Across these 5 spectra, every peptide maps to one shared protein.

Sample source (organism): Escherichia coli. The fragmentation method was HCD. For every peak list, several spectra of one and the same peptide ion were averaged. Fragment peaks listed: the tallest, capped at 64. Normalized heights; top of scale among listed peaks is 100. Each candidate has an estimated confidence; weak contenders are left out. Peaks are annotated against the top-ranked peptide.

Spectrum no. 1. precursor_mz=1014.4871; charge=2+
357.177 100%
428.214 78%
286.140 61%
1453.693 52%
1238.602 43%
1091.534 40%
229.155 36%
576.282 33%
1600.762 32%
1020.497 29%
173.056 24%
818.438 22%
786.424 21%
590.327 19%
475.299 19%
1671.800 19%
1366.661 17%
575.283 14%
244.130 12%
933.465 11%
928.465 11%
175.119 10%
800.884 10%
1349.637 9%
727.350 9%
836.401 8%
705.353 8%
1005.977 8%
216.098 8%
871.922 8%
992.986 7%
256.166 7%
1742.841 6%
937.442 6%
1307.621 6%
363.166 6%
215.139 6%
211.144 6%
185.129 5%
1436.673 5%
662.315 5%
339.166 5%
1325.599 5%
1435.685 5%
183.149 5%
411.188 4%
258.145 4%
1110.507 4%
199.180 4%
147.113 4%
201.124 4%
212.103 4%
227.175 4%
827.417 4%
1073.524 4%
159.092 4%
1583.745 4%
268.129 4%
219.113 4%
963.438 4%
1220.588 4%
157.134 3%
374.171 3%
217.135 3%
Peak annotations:
y(1) +K: 147.113
y(4) +ATR: 475.299
y(5) +D: 590.327
y(6) +D: 705.353
y(7) +L: 818.438
y(8) +D: 933.465
y(9) +S: 1020.497
y(10) +A: 1091.534
y(11) +F: 1238.602
y(12) +Q: 1366.661
y(13) +S: 1453.693
y(13)^2: 727.350
y(14) +F: 1600.762
y(14)^2: 800.884
y(15) +A: 1671.800
y(15)^2: 836.401
y(16) +A: 1742.841
y(16)^2: 871.922
y(17)^2 +L: 928.465
b(1) +(carb)-E: 173.056
b(2) +L: 286.140
b(3) +A: 357.177
b(4) +A: 428.214
b(5) +F: 575.283
b(6) +S: 662.315
b(8) +QF: 937.442
y(10)-H2O: 1073.524
y(11)-H2O: 1220.588
y(12)-NH3: 1349.637
y(13)-H2O: 1435.685
y(13)-NH3: 1436.673
y(14)-NH3: 1583.745
b(2)-H2O: 268.129
b(3)-H2O: 339.166
a(2): 258.145
p-NH3^2: 1005.977
int(LA-CO): 157.134
int(LA): 185.129
int(SQ): 216.098
int(AF): 219.113
int(LAA): 256.166
int(FSQ): 363.166
Candidates, best first: {"(carb)-ELAAFSQFASDLDDATRK": "confident"}

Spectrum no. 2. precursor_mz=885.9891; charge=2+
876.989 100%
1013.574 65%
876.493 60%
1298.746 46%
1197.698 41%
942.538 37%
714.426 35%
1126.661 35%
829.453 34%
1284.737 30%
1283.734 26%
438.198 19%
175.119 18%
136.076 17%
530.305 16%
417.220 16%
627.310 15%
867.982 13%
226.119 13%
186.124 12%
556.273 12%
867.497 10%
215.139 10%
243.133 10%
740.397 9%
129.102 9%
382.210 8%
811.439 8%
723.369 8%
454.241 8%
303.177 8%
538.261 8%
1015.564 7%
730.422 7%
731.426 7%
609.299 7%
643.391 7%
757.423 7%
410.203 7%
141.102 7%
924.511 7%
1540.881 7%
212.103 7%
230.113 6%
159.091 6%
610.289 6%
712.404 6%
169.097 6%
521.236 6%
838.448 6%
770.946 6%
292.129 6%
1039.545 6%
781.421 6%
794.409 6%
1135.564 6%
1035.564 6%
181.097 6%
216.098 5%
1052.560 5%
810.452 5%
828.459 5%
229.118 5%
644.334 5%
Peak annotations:
y(1) +R: 175.119
y(2) +Q: 303.177
y(3) +N: 417.220
y(4) +I: 530.305
y(5) +I: 643.391
y(6) +A: 714.426
y(9) +AID: 1013.574
y(10) +L: 1126.661
y(11) +A: 1197.698
y(12) +T: 1298.746
b(2) +QT: 230.113
b(2)-H2O: 212.103
b(5)-H2O: 556.273
b(6)-H2O: 627.310
b(7)-H2O: 740.397
b(8)-H2O: 811.439
b(9)-H2O: 924.511
b(10)-H2O: 1039.545
p-H2O^2: 876.989
int(ID): 229.118
Candidates, best first: {"QTGK(cm)TALAIDAIINQR": "confident"}

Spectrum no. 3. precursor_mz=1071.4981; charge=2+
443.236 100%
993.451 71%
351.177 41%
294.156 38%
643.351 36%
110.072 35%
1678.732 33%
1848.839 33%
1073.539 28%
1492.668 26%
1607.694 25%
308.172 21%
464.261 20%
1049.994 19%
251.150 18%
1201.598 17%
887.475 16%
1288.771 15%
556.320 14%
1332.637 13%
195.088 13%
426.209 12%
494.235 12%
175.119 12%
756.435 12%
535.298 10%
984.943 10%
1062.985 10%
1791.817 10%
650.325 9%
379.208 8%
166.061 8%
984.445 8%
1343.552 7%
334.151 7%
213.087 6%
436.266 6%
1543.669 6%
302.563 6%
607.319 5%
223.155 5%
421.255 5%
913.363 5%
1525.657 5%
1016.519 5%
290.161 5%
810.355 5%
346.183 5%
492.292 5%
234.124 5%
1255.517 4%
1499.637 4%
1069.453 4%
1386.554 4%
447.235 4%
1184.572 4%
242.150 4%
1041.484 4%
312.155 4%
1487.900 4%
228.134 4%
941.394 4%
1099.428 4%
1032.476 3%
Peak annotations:
y(1) +R: 175.119
y(3) +GN: 346.183
y(4) +P: 443.236
y(5) +L: 556.320
y(6) +S: 643.351
y(7) +I: 756.435
y(8) +M: 887.475
y(9) +E: 1016.519
y(10) +G: 1073.539
y(11) +Q: 1201.598
y(12) +M: 1332.637
y(13) +C(cam): 1492.668
y(14) +D: 1607.694
y(15) +A: 1678.732
y(16) +L: 1791.817
y(17) +G: 1848.839
y(18)^2 +H: 993.451
b(2) +(carb)-IH: 294.156
b(3) +G: 351.177
b(4) +L: 464.261
b(5) +A: 535.298
b(6) +D: 650.325
b(7) +C(cam): 810.355
b(8) +M: 941.394
b(9) +Q: 1069.453
b(11) +GE: 1255.517
b(12) +M: 1386.554
b(13) +I: 1499.637
b(18)^2: 984.445
y(4)-NH3: 426.209
y(11)-NH3: 1184.572
y(18)-NH3^2: 984.943
a(4): 436.266
p-NH3^2: 1062.985
int(HG): 195.088
int(GLA): 242.150
int(HGL): 308.172
int(HGLA): 379.208
Imm-H: 110.072
Candidates, best first: {"(carb)-IHGLADC(cam)MQGEMISLPGNR": "confident"}

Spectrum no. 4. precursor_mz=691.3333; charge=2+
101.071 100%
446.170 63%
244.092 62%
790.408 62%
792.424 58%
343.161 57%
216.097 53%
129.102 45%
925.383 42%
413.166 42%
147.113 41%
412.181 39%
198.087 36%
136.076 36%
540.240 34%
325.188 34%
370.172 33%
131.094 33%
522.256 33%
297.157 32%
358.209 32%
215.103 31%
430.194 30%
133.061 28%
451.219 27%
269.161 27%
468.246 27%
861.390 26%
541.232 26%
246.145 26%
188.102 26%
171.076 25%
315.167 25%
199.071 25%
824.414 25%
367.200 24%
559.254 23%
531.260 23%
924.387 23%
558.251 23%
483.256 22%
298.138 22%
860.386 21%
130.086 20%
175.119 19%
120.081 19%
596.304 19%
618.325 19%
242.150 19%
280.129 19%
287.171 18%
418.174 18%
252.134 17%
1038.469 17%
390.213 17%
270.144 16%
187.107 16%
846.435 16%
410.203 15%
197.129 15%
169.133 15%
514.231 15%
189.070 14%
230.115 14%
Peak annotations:
y(1) +K: 147.113
y(3) +GY: 367.200
y(4) +T: 468.246
y(5) +Q: 596.304
y(7) +P(diox)V: 824.414
b(2) +QS: 216.097
b(3) +V: 315.167
b(4) +D: 430.194
b(5) +Q: 558.251
y(1)-H2O: 129.102
y(1)-NH3: 130.086
y(4)-NH3: 451.219
b(2)-H2O: 198.087
b(2)-NH3: 199.071
b(3)-H2O: 297.157
b(3)-NH3: 298.138
b(4)-H2O: 412.181
b(4)-NH3: 413.166
b(5)-H2O: 540.240
b(5)-NH3: 541.232
a(1): 101.071
a(2): 188.102
a(3): 287.171
int(VDQ): 343.161
Imm-Y: 136.076
Candidates, best first: {"QSVDQP(diox)VQTGYK": "confident"}

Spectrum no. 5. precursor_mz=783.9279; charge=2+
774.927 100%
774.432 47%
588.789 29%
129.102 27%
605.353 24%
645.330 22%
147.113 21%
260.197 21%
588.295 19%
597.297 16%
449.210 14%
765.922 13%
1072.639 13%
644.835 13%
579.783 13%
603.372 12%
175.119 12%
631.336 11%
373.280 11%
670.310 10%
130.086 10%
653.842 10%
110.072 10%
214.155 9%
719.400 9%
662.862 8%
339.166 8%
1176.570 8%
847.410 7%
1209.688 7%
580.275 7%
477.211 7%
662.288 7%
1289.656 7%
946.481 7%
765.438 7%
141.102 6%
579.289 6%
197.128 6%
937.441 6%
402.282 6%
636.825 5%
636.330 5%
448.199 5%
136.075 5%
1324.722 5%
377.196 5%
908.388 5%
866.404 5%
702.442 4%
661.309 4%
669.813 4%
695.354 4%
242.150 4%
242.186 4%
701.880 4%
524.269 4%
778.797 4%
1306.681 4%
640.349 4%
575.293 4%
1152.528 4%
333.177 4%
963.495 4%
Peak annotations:
y(1) +K: 147.113
y(2) +L: 260.197
y(3) +L: 373.280
y(5) +TE: 603.372
y(6) +V: 702.442
b(2) +QL: 242.150
y(1)-H2O: 129.102
y(1)-NH3: 130.086
y(2)-H2O: 242.186
b(3)-H2O: 339.166
b(4)-NH3: 477.211
b(6)-H2O: 661.309
b(6)-NH3: 662.288
b(7)-H2O: 847.410
b(8)-H2O: 946.481
b(9)-H2O^2: 524.269
b(10)-H2O: 1176.570
b(10)-H2O^2: 588.789
b(11)-H2O: 1289.656
b(11)-H2O^2: 645.330
a(2): 214.155
p-H2O^2: 774.927
Imm-H: 110.072
Candidates, best first: {"QLDHGQK(cm)VTELLK": "confident"}

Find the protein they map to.
ATP synthase subunit alpha (atpA, P0ABB0).

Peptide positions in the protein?
IHGLADCMQGEMISLPGNR (41-59), QSVDQPVQTGYK (140-151), QTGKTALAIDAIINQR (172-187), ELAAFSQFASDLDDATRK (402-419), QLDHGQKVTELLK (420-432).

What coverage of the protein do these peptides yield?
The covered part amounts to 78 of 513 residues (15%).